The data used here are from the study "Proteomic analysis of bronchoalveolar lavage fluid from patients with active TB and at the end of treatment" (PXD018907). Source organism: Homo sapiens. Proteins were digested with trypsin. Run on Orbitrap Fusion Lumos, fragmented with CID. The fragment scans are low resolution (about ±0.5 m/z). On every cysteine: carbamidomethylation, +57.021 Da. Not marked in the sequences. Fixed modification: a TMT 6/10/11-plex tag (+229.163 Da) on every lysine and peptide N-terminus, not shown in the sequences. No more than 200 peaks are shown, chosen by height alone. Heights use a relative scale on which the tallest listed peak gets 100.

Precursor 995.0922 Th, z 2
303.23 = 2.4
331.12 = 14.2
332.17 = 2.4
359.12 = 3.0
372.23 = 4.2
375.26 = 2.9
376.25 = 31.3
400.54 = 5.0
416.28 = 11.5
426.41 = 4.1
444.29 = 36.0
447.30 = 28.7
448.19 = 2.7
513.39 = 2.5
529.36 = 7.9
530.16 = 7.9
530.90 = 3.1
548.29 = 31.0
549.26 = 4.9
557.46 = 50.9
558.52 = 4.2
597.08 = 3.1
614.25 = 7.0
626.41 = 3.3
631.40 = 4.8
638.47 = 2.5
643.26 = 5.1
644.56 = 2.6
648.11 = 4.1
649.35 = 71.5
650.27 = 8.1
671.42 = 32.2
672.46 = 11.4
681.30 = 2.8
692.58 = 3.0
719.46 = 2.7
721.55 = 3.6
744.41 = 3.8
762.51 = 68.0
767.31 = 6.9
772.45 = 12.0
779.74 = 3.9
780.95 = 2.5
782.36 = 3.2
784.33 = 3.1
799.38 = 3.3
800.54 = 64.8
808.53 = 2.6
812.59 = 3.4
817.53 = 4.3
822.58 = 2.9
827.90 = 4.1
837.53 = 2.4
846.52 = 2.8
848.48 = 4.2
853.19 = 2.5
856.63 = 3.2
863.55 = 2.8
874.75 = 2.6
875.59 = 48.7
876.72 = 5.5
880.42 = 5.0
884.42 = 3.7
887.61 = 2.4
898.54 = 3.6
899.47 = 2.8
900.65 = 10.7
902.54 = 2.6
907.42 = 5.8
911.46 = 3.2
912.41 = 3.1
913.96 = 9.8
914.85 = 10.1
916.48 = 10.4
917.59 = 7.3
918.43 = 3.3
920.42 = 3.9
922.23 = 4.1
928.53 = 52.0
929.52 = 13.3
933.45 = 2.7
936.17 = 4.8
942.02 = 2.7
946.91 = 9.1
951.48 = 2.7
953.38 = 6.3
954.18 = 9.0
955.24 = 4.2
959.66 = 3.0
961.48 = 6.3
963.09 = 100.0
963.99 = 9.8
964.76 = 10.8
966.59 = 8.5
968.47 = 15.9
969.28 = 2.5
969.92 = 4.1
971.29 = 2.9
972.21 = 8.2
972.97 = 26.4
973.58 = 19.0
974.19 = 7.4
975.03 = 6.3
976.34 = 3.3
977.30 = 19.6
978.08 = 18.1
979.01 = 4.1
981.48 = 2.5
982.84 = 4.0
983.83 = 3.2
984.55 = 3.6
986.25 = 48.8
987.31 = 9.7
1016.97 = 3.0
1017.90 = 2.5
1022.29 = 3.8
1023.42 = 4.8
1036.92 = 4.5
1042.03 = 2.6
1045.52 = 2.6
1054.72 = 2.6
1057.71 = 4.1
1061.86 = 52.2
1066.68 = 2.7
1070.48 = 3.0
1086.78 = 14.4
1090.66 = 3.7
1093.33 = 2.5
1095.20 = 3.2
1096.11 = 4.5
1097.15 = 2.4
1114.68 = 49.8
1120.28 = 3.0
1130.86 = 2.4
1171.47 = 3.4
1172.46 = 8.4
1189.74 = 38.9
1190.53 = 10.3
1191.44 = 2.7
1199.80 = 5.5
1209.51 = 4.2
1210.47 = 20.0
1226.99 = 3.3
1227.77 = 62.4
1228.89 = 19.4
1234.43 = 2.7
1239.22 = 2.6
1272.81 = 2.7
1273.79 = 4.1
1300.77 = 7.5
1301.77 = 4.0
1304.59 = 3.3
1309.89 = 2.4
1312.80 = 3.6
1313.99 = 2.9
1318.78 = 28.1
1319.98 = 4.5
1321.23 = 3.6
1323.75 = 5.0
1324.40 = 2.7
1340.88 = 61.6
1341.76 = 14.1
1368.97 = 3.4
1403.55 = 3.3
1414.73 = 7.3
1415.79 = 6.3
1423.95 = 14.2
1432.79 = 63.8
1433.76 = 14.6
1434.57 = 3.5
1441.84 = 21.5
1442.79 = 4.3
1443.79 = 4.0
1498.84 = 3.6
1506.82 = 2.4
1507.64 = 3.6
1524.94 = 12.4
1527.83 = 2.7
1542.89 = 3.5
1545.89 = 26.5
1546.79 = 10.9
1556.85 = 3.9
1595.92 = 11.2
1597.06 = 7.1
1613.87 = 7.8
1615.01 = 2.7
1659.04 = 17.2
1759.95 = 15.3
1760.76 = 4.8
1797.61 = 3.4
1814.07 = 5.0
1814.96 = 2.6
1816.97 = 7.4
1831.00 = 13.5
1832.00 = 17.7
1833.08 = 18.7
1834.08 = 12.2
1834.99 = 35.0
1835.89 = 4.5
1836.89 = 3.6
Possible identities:
1. TLINEQWLLTTAK (99%)
Mods: only the fixed ones
Calculated monoisotopic mass: 1988.1712 Da
Explained intensity: 56%
Measured neutral mass: 1988.170 Da
Cleavage: one end was not made by the enzyme
Annotated peaks:
mz,ion
649.35,y4
762.51,y5
800.54,b5
1432.79,y10
1227.77,b8
1340.88,b9
1061.86,y7
928.53,b6
557.46,b3
1114.68,b7
986.25,precursor-18^2
875.59,y6
1189.74,y8
444.29,b2
671.42,b4
376.25,y1
548.29,y3
447.30,y2
1318.78,y9
1545.89,y11
1441.84,b10
1228.89,b8 iso1
1659.04,y12
1433.76,y10 iso1
331.12,b1
1341.76,b9 iso1
929.52,b6 iso1
1524.94,b11-18
772.45,a5
416.28,a2
672.46,b4 iso1
1595.92,b12-18
1546.79,y11 iso1
650.27,y4 iso1
529.36,a3
1613.87,b12
1300.77,y9-18
1597.06,b12-18 iso1
876.72,y6 iso1
1323.75,b9-17
549.26,y3 iso1
631.40,y4-18
1442.79,b10 iso1
558.52,b3 iso1
1542.89,b11
448.19,y2 iso1
1615.01,b12 iso1
303.23,a1